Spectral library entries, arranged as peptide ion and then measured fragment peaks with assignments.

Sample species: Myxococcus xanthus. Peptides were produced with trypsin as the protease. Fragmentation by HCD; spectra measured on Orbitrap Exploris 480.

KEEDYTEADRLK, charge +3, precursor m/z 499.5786
258.146 : 6.9 b2
262.151 : 56.0
301.685 : 27.0 y5++
319.147 : 5.2
335.667 : 9.0
336.169 : 9.1
356.109 : 6.8
357.200 : 19.1 y6-H2O++
360.663 : 5.9
364.178 : 13.7
366.207 : 8.9 y6++
374.660 : 9.8 b6-H2O++
383.667 : 5.5 b6++
385.259 : 5.6
387.187 : 7.2 b3
413.719 : 5.5
416.298 : 15.8 y3
416.731 : 15.6 y7++
420.719 : 13.4
421.223 : 19.9
434.198 : 12.6
447.775 : 22.5
456.200 : 5.5
464.264 : 5.2
474.268 : 7.6
482.227 : 6.0
484.199 : 7.6 b4-H2O
485.185 : 17.6 b4-NH3
487.901 : 9.1
493.577 : 8.5 precursor-H2O+++
493.904 : 59.1 precursor-NH3+++
502.214 : 40.5 b4
531.325 : 34.7 y4
533.266 : 13.8
555.776 : 6.2 y9++
556.312 : 5.2
573.343 : 7.3
584.348 : 9.0 y5-H2O
602.363 : 100.0 y5
611.289 : 7.8 y10-H2O++
619.270 : 9.8 b10++
620.303 : 15.2 y10++
637.279 : 6.5 a5
647.262 : 6.4 b5-H2O
648.254 : 11.0 b5-NH3
665.277 : 42.7 b5
667.298 : 7.6 b11-NH3++
670.325 : 6.8
671.340 : 8.8
675.812 : 16.9 b11++
684.817 : 29.6 y11++
713.396 : 22.2 y6-H2O
721.351 : 15.1
727.347 : 21.7
731.408 : 80.4 y6
735.377 : 8.0
736.383 : 10.0
748.313 : 20.2 b6-H2O
766.325 : 14.4 b6
832.452 : 28.2 y7
840.430 : 6.5
841.430 : 8.5
884.414 : 7.3
895.372 : 8.0 b7
Posterior probability: 0.99

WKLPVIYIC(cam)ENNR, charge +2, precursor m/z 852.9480
270.183 : 15.7
271.183 : 1.9
276.134 : 2.6
298.155 : 28.2 b2-NH3
310.212 : 5.1 LPV internal
315.181 : 31.3 b2
367.234 : 1.8
397.200 : 1.1
403.204 : 1.9 y3
410.254 : 6.6 b3-H2O
411.243 : 3.3 b3-NH3
412.241 : 1.4
423.298 : 1.5 LPVI internal
428.191 : 1.7
428.265 : 52.5 b3
428.341 : 1.4
438.306 : 1.1 KLPV internal
466.303 : 1.8
473.278 : 1.3 PVIY internal
532.249 : 1.3 y4
579.388 : 1.3
624.388 : 2.4 b5
627.298 : 1.4
639.315 : 6.5 y10++
692.275 : 6.1 y5
695.861 : 7.9 y11++
737.463 : 2.5 b6
738.477 : 1.6
740.368 : 1.4
747.386 : 1.1
759.908 : 2.6 y12++
805.363 : 7.6 y6
825.395 : 1.1
829.423 : 1.1
830.432 : 1.2
835.414 : 1.4
836.434 : 1.2
844.435 : 2.5 precursor-NH3++
844.929 : 3.1 precursor-NH3++ isotope
847.400 : 1.3
900.562 : 4.0
901.549 : 1.8
951.428 : 1.1
968.426 : 19.6 y7
970.411 : 1.2
978.480 : 1.2
1000.531 : 1.1
1001.510 : 1.2
1029.540 : 1.1
1057.232 : 1.2
1057.549 : 1.2
1065.503 : 1.3
1077.527 : 2.9
1078.516 : 2.9
1081.509 : 11.9 y8
1083.493 : 2.0
1086.602 : 1.7
1108.559 : 1.1
1180.573 : 4.2 y9
1186.636 : 1.6
1260.610 : 2.7 y10-NH3
1277.629 : 100.0 y10
1390.714 : 27.1 y11
1430.763 : 4.2
Posterior probability: 0.99

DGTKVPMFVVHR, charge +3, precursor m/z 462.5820
251.068 : 5.9
251.150 : 8.3
255.662 : 7.4 y4++
272.173 : 20.0
280.141 : 7.9
295.153 : 5.4 y2-NH3
299.664 : 7.6 b6++
310.157 : 12.3
312.179 : 26.3 y2
314.147 : 13.4
329.196 : 6.2 y5++
331.176 : 8.2
333.192 : 9.3
341.018 : 17.3
349.189 : 10.3
359.028 : 25.5
368.230 : 5.9
379.208 : 6.5
385.257 : 20.2
397.205 : 5.5
402.202 : 5.9 b4
411.246 : 65.5 y3
429.089 : 25.9
445.119 : 5.3
445.761 : 7.5
453.271 : 7.0
453.749 : 9.5
454.301 : 6.2
479.260 : 11.8
480.258 : 28.7
483.256 : 11.4 b5-H2O
498.340 : 22.0
501.267 : 30.8 b5
510.316 : 48.2 y4
514.779 : 5.8
539.281 : 6.2
550.296 : 12.0
560.317 : 5.8
573.811 : 7.4
598.321 : 6.9 b6
599.833 : 6.3
600.334 : 9.2
611.297 : 18.0
611.426 : 28.4
626.344 : 8.9
657.383 : 39.7 y5
682.463 : 51.9
689.347 : 5.9
697.452 : 6.3
707.368 : 13.4
711.348 : 6.1 b7-H2O
712.344 : 100.0
725.410 : 6.0
729.360 : 30.5 b7
788.423 : 5.8 y6
796.532 : 9.4
811.417 : 14.2
815.417 : 7.9
820.466 : 13.4
821.479 : 5.3
876.431 : 16.8 b8
885.478 : 6.6 y7
935.464 : 5.9
957.524 : 5.2
Posterior probability: 0.99